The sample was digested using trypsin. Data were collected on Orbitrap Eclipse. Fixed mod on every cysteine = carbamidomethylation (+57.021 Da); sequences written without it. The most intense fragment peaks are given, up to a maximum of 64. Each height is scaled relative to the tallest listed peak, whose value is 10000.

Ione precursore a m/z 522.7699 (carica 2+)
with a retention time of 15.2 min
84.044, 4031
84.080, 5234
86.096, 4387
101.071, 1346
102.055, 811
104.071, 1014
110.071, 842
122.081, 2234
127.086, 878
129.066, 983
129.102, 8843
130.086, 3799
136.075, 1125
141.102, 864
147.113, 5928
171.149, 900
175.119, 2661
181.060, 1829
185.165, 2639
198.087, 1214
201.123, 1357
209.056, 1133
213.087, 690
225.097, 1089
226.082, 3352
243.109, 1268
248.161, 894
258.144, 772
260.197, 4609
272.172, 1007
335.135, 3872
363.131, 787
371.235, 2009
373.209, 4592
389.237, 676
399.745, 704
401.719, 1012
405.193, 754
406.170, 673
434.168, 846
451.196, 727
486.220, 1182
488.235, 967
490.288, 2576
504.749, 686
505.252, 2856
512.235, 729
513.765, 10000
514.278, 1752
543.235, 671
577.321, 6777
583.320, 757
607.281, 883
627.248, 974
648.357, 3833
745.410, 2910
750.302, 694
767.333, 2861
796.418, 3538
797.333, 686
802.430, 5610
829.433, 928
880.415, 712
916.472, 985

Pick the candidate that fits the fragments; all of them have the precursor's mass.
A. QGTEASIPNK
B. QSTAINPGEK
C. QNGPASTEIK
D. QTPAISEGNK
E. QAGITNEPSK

The answer is C, QNGPASTEIK. Counting the matched b and y ions gives 2 for A, 3 for B, 12 for C, 2 for D and 2 for E.

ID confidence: very strong
Peak annotations: E-H2O immonium at 84.044; K-NH3 immonium at 84.080; L/I immonium at 86.096; a_1 at 101.071; E immonium at 102.055; y_1-H2O at 129.102; y_1-NH3 at 130.086; y_1 at 147.113; b_2-H2O at 225.097; b_2-NH3 at 226.082; b_2 at 243.109; y_2 at 260.197; y_7++ at 373.209; y_3 at 389.237; y_8++ at 401.719; b_5-NH3 at 451.196; PASTE internal at 486.220; y_4 at 490.288; precursor-H2O++ at 513.765; y_5 at 577.321; y_6 at 648.357; y_7 at 745.410; b_8-H2O at 767.333; y_8 at 802.430; b_9-H2O at 880.415; y_9 at 916.472